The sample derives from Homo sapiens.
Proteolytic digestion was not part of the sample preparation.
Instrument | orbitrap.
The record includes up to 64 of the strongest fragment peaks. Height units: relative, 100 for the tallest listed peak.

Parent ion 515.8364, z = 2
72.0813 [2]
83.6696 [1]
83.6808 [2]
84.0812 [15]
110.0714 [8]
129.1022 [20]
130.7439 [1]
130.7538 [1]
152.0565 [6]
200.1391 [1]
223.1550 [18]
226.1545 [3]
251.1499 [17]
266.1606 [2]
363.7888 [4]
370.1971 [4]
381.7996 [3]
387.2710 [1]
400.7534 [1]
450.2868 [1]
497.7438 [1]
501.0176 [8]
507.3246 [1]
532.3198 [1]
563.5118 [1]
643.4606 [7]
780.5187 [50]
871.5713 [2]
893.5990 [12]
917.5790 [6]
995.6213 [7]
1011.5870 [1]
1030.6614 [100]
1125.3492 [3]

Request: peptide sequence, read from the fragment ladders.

At charge 2+, a precursor m/z of 515.8364 gives a neutral mass of 1029.658 Da.

Reading the y ions from the C-terminus, with water plus a proton (19.018) as the start:
y 387.2710: +368.2532 = a stretch that the mass alone does not identify
y 643.4606: +256.1896 = maybe K + K
y 780.5187: +137.0581 = H
y 893.5990: +113.0803 = L/I
Between the last y ion and the whole peptide (MH+): 137.07 = H

Putting the steps together: HLH<gap 256.1896><gap 368.2532>. This is not a full sequence. I and L are not distinguished.

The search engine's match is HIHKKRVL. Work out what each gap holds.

- KK: calculated 256.190, observed 256.1896
- RVL: calculated 368.254, observed 368.2532
Whole peptide: calculated 1029.656 Da, measured 1029.658.

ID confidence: very strong, 99%
Peak assignments:
m/z 1030.6614: prec
m/z 780.5187: y6
m/z 223.1550: a2
m/z 251.1499: b2
m/z 84.0812: immonium K-NH3
m/z 893.5990: y7
m/z 110.0714: immonium H
m/z 643.4606: y5
m/z 370.1971: b3-H2O
m/z 72.0813: immonium V
m/z 400.7534: b6 2+
m/z 507.3246: prec-NH3 2+
m/z 387.2710: y3
m/z 450.2868: b7 2+